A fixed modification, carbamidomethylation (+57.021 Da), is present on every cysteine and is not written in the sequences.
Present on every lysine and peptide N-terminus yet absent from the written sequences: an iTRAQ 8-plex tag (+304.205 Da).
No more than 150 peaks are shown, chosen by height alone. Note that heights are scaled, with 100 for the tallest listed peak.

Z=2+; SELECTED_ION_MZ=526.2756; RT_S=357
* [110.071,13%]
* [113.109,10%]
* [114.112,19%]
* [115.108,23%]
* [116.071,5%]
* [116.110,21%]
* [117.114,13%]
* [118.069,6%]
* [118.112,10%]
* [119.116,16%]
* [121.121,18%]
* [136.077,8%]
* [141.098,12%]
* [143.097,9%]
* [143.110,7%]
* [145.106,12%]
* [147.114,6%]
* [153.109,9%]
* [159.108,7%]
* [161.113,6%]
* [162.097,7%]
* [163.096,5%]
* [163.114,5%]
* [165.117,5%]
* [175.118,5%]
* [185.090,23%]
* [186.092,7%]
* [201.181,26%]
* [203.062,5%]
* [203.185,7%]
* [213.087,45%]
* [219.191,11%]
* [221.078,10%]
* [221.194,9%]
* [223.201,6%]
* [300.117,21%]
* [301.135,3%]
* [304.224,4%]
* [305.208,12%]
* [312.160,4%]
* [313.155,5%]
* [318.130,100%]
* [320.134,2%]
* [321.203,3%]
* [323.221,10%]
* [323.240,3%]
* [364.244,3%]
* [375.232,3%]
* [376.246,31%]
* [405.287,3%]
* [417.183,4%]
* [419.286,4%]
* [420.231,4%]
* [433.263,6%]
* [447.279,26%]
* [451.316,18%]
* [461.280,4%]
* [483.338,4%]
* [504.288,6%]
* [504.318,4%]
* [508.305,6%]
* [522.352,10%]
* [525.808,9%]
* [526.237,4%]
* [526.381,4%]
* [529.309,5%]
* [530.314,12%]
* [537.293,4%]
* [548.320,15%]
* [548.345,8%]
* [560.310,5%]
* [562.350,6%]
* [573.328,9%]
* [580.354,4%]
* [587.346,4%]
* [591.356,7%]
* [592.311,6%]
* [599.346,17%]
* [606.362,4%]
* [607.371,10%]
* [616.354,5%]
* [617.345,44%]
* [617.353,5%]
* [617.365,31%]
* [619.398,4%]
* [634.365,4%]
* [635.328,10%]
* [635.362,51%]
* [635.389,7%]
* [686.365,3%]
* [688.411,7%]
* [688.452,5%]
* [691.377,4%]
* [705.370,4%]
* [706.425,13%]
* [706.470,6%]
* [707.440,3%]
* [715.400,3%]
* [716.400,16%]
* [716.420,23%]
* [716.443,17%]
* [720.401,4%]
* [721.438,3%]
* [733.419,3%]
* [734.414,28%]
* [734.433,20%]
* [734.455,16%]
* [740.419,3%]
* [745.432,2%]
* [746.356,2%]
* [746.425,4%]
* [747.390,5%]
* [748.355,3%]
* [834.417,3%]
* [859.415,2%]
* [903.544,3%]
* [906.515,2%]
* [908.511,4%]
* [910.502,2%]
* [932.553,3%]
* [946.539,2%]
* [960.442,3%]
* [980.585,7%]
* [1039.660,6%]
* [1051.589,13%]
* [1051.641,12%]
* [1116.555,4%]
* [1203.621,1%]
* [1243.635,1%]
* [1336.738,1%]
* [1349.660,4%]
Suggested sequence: AATSVPDS
Probability correct: 99%
Other candidates: none
PTMs: only the fixed ones
Chemical formula: C37[13C]7H74N11[15N]O17
Calculated monoisotopic mass: 1050.5500 Da
Mass error: -12.7 ppm
Matched intensity: 37%
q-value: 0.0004
From protein: LIM zinc-binding domain-containing protein (Ahy_A10g049675, A0A444X2V6)
Measured neutral mass: 1050.537 Da
Order taken from the database: none
Assignments: 318.130 y3, 635.362 b4, 376.246 b1, 447.279 b2, 716.420 b5-H2O, 115.108 reporter, 116.110 reporter, 300.117 y3-H2O, 734.433 b5, 114.112 reporter, 121.121 reporter, 119.116 reporter, 117.114 reporter, 305.208 whole tag, 530.314 b3-H2O, 113.109 reporter, 118.112 reporter, 221.078 y2, 607.371 a4, 548.345 b3, 617.353 b4-H2O, 203.062 y2-H2O, 419.286 a2, 417.183 y4, 946.539 b7

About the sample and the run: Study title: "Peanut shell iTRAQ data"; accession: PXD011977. The sample was sourced from Arachis hypogaea. Sample conditions: run type: fraction series; material: shell; extract: high-pH reversed-phase peptide fraction; itraq channels: mixed treatment conditions. enzyme=trypsin. Source instrument: TripleTOF 5600.